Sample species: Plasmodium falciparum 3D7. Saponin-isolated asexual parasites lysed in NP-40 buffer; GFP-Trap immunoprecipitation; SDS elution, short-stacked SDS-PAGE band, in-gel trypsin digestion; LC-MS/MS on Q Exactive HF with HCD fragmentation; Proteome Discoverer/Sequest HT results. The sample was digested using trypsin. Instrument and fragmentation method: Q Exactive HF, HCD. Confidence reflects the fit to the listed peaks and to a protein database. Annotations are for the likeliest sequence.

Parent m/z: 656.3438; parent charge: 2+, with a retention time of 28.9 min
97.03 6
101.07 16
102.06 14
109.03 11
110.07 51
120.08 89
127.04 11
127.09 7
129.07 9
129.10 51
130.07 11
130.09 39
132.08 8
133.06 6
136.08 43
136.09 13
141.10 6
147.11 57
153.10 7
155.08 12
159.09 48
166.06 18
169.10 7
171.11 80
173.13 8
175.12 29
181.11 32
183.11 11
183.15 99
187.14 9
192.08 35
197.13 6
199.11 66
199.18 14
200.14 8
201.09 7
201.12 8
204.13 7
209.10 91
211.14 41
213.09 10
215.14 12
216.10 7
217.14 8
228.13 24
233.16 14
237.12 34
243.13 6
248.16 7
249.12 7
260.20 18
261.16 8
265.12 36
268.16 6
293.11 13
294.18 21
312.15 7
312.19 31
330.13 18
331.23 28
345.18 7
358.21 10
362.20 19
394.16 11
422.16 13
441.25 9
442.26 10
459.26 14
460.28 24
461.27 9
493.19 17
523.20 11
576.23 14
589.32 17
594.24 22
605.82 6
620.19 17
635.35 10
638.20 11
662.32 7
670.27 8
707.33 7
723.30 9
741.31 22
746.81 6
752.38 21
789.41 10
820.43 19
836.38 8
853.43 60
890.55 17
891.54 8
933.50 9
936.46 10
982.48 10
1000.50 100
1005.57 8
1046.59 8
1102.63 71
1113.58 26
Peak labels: y1 147.11 | y2 260.20 | y3 331.23 | y4 460.28 | y5 589.32 | y6 752.38 | y7 853.43 | y8 1000.50 | y9 1113.58 | y10(2+) 605.82 | b2 199.11 | b3 312.19 | b4 459.26 | y1-H2O 129.10 | y1-NH3 130.09 | b3-H2O 294.18 | b4-H2O 441.25 | a2 171.11 | internal EEA 330.13 | internal PIF 358.21 | internal IFT 362.20 | internal YEEA 493.19 | internal TYEE 523.20 | imm. E 102.06 | imm. F 120.08 | imm. Y 136.08
Potential peptides: {"TPIFTYEEAIK": 0.99}
Modifications: none
Formula: C62H94N12O19
Backbone bonds with an ion: 10 of 10
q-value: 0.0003
Protein: aspartate--tRNA ligase (PF3D7_0102900, Q8I2B1)
Residues: 463-473
Species: Plasmodium falciparum